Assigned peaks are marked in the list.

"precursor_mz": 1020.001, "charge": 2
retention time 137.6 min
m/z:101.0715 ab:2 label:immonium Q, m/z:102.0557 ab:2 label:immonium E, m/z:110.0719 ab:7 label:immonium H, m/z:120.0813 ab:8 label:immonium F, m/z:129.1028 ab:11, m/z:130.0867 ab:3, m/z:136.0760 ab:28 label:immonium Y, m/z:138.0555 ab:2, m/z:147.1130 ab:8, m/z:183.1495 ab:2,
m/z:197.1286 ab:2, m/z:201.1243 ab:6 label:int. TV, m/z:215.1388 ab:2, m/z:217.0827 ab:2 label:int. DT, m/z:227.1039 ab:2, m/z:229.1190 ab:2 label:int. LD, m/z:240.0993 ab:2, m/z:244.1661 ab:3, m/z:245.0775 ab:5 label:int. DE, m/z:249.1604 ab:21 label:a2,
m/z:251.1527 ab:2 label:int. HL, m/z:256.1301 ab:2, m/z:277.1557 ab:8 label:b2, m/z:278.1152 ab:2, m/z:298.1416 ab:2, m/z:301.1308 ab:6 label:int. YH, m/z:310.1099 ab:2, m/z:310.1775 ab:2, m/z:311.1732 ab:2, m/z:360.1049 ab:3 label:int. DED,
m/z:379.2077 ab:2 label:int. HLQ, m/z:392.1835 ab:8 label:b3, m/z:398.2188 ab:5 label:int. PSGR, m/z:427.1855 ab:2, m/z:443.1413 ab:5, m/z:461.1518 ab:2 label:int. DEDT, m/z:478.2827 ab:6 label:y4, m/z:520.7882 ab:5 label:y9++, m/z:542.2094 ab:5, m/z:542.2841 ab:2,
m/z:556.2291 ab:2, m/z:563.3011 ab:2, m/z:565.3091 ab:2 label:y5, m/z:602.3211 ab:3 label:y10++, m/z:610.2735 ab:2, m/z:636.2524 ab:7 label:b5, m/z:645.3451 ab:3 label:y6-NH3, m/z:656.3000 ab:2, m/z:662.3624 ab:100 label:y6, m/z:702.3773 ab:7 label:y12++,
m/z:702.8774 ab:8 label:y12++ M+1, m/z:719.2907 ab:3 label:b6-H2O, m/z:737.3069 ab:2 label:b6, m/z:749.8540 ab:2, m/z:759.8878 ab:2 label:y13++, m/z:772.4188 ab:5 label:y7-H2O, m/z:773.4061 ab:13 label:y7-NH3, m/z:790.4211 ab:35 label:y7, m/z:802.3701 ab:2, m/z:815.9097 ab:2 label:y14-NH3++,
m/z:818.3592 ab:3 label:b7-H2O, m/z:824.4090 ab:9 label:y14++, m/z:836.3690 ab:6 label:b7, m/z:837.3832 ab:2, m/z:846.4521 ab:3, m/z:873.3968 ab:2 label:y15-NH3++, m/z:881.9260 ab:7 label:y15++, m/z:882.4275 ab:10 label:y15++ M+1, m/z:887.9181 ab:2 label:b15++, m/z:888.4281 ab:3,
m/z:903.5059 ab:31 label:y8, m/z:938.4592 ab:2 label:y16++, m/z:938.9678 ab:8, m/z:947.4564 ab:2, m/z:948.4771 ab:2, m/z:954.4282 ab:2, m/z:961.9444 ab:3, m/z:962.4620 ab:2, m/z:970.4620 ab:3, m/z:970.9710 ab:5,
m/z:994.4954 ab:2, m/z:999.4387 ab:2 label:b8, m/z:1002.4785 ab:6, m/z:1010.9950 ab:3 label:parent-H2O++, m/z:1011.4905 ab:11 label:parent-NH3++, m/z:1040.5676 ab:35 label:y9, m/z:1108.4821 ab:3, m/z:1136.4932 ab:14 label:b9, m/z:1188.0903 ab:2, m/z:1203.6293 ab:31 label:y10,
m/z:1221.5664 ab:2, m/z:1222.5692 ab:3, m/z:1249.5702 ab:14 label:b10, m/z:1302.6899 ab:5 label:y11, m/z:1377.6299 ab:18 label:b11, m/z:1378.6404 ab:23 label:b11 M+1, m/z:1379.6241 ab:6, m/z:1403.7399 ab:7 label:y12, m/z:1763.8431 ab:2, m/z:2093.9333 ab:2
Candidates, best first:
#1 YLDEDTVYHLQPSGRFV: 99%
Monoisotopic mass: 2037.9796 Da | From protein: S-adenosylmethionine synthase isoform type-1 (MAT1A, Q00266) | Residues: 235-251 | Precursor neutral mass: 2037.987 Da

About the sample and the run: Sampled organism(s): Homo sapiens. The sample: method: Q Exactive, LC-MS/MS. Fragmentation method: HCD.